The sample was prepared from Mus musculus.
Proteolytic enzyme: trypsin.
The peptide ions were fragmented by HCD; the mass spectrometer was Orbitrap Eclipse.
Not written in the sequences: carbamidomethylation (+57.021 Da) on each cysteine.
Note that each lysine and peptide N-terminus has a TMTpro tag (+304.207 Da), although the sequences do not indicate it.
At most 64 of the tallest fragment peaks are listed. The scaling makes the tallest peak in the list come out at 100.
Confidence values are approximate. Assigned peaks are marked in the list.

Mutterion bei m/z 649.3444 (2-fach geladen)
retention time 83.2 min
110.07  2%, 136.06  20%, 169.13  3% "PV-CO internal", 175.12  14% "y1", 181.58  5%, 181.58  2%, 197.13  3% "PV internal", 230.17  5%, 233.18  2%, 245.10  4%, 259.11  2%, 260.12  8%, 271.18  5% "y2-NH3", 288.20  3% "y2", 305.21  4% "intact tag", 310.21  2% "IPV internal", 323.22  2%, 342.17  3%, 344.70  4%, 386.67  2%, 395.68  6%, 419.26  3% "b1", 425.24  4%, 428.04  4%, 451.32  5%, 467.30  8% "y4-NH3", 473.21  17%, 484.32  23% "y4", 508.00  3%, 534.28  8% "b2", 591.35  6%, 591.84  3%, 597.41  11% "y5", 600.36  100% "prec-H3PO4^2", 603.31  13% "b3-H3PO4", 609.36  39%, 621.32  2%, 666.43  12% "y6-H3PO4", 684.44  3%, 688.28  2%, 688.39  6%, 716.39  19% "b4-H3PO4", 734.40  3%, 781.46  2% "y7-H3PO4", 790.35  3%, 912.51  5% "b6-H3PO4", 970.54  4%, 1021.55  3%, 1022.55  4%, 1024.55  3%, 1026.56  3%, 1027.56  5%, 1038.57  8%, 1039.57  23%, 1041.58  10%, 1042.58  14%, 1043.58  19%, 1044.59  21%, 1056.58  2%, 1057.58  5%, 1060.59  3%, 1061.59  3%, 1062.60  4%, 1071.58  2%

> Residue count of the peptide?
Number of residues: 8.

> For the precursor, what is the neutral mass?
Multiplying (m/z − 1.00728) by 2 gives a neutral mass of 1296.674 Da.

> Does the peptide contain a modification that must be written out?
Yes. Modification entry: phosphorylation on S3.

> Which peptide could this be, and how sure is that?
NDS(ph)IPVLR
Reliability: near certain, 99%

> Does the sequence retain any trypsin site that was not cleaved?
Count: 0.

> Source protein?
Isoform 2 of Mitochondrial fission factor (Mff, Q6PCP5-2), residues 145 to 152.

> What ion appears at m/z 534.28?
The peak at m/z 534.28 is the ion b2, which here means the first 2 residues (ND), charge 1+.

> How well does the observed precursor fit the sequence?
By calculation the m/z is 649.3455, which means an error of -1.6 ppm.